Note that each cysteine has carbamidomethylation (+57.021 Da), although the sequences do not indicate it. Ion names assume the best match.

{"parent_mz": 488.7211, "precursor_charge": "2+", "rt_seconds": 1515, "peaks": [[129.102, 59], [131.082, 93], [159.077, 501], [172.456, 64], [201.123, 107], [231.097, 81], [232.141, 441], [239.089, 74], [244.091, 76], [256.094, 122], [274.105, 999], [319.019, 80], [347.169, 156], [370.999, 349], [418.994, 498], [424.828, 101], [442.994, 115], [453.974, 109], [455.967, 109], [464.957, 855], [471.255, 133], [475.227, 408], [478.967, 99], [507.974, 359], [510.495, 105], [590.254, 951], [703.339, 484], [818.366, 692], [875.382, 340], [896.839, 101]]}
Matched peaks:
232.141: y2
347.169: y3
475.227: y4
590.254: y5
703.339: y6
818.366: y7
875.382: y8
159.077: b2
274.105: b3
256.094: b3-H2O
131.082: a2
244.091: internal DQ
Sequence: TGDLDQDGR
Chance of being right: 0.99
Other possibilities: none in contention
Modifications: none
Chemical formula: C37H61N13O18
Monoisotopic mass: 975.4258 Da
Error: +1.9 ppm
Intensity explained: 61%
Backbone bonds with an ion: 7 of 8
Neutral mass: 975.428 Da
Order not fixed by the main ion series: G8-R9

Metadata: In terms of species, the sample is from Homo sapiens. Precursors were fragmented using HCD.